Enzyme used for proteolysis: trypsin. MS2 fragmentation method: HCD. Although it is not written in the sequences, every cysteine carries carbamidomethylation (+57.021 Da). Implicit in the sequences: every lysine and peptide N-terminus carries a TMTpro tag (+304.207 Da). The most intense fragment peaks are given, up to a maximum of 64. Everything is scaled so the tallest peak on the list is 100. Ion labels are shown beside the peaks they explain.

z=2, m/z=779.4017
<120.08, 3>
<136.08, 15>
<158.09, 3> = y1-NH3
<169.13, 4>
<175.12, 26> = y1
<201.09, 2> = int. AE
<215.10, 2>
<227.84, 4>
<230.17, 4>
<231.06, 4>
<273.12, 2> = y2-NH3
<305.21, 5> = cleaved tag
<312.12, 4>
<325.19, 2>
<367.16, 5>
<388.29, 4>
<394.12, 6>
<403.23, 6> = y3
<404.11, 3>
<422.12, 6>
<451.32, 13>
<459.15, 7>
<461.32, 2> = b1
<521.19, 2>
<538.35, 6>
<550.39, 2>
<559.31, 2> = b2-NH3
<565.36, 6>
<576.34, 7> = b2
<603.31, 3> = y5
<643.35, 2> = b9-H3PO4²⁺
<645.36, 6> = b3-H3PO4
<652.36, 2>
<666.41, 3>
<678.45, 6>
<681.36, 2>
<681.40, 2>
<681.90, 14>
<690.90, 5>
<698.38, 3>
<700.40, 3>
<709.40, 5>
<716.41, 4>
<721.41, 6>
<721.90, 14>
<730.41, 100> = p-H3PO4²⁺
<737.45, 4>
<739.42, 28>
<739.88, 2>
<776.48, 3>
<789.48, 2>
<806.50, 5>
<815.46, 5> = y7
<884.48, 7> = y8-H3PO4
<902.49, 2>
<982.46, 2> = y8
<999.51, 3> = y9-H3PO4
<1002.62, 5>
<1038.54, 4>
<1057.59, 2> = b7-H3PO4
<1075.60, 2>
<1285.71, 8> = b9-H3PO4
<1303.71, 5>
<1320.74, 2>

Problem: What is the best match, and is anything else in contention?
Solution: RDS[+79.9663]IVAELDR [99%]

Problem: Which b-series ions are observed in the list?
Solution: b1 and b2.